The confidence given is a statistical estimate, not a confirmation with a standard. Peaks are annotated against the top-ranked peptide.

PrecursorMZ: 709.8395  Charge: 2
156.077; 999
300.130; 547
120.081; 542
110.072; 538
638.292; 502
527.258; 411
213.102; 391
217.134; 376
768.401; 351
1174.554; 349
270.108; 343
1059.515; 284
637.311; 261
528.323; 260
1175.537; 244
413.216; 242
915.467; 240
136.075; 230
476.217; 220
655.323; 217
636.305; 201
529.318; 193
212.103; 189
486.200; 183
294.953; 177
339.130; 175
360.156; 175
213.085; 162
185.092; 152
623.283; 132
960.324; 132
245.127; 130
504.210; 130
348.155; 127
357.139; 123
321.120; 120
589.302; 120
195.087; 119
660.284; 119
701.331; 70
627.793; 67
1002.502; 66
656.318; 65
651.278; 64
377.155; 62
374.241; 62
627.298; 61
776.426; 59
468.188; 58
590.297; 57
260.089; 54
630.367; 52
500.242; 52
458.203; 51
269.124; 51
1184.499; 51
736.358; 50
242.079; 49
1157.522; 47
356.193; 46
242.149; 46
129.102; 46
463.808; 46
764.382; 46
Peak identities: 156.077 -> y1 +H, 300.130 -> y3 +SG, 413.216 -> y4 +L, 527.258 -> y5 +N, 655.323 -> y6 +Q, 768.401 -> y7 +I, 915.467 -> y8 +F, 1002.502 -> y9 +S, 1059.515 -> y10 +G, 1174.554 -> y11 +D, 636.305 -> y12++ +P, 245.127 -> b2 +FP, 360.156 -> b3 +D, 504.210 -> b5 +GS, 651.278 -> b6 +F, 195.087 -> y2-H2O, 637.311 -> y6-H2O, 638.292 -> y6-NH3, 1157.522 -> y11-NH3, 627.298 -> y12-H2O++, 627.793 -> y12-NH3++, 486.200 -> b5-H2O, 217.134 -> a2, 476.217 -> a5, 623.283 -> a6, 701.331 -> p-NH3++, 242.079 -> int. DGS-H2O, 242.149 -> int. IQ, 260.089 -> int. DGS, 270.108 -> int. PDG, 356.193 -> int. IQN, 357.139 -> int. PDGS, 110.072 -> imm H, 120.081 -> imm F
Suggested sequence: FPDGSFIQNLSGH
Reliability: almost certain, 99%
Molecular formula: C64H91N17O20
Calculated mass: 1417.6626 Da
Precursor error: +1.3 ppm
Cleavages seen: 11 of 12
Protein: Pleiotropic regulator 1 (PLRG1, O43660)
Location: 400-412
Residues whose order the peaks leave open: S11-G12

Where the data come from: organism=Homo sapiens. The fragments were produced by HCD.